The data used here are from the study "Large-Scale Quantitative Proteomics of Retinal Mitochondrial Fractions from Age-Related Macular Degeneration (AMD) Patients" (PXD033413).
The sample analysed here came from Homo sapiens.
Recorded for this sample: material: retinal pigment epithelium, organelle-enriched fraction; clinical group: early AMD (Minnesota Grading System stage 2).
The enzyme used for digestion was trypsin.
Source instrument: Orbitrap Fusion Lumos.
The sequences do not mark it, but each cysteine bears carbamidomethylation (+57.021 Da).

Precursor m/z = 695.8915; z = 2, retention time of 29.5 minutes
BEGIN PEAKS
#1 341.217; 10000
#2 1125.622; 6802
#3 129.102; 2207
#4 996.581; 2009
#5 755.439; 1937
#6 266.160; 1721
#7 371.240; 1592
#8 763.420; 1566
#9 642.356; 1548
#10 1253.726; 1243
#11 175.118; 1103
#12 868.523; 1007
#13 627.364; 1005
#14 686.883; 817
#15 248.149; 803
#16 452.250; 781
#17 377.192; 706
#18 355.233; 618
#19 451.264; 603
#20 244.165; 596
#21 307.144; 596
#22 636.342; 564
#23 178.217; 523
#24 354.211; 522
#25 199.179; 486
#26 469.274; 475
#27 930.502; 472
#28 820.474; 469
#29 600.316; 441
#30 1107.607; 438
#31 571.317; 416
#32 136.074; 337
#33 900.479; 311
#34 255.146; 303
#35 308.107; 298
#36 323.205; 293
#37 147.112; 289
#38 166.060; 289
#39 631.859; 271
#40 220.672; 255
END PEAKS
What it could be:
1. HKEQLLAAEPVR: 0.99
Modifications: none; Chemical formula: C61H103N19O18; Calculated monoisotopic mass: 1389.7728 Da; Precursor mass error: -3.2 ppm; Matched intensity: 54%; Bond coverage: 9 of 11; From protein: UBX domain-containing protein 6 (UBXN6, Q9BZV1); Position in protein: 256-267; Neutral mass: 1389.768 Da
Explained peaks:
y1 175.118
b2-H2O 248.149
b2 266.160
y3-NH3 354.211
int(QLL) 355.233
y3 371.240
b3-H2O 377.192
y5 571.317
y11 2+ 627.364
b5 636.342
y6 642.356
precursor-H2O 2+ 686.883
y7 755.439
b7 820.474
y8 868.523
y9 996.581
y10-H2O 1107.607
y10 1125.622
y11 1253.726